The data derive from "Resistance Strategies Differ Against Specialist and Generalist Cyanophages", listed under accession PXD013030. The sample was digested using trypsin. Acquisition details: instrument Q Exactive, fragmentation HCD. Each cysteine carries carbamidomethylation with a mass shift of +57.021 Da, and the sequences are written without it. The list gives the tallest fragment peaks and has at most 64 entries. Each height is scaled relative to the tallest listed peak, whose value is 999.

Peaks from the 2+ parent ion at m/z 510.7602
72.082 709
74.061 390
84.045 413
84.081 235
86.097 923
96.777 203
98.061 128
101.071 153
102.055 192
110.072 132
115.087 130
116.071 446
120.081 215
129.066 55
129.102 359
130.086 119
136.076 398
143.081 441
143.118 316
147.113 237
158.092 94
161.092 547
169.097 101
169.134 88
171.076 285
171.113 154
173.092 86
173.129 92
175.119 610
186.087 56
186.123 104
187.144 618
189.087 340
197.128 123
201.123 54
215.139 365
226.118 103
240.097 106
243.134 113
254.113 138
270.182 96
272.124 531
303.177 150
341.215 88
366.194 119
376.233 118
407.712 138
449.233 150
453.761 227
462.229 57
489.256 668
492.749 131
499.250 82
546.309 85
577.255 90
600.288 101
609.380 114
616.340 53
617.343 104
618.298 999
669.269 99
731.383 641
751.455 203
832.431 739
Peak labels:
y4 618.298
immonium L/I 86.097
y6 832.431
y3 489.256
y5 731.383
internal TL-CO 187.144
y1 175.119
a2 161.092
b3-H2O 272.124
immonium E-H2O 84.045
immonium T 74.061
internal TL 215.139
b2 189.087
b2-H2O 171.076
immonium E 102.055
immonium Q 101.071
y2 303.177
y6-H2O++ 407.712
internal TL-H2O 197.128
y5++ 366.194
internal LE 243.134
y4-H2O 600.288
y1-NH3 158.092
Potential peptides: {"STTLEWQR": "99%"}
PTMs: none | Matched intensity: 57% | Observed mass: 1019.506 Da | Residues the ladder does not order: S1-T2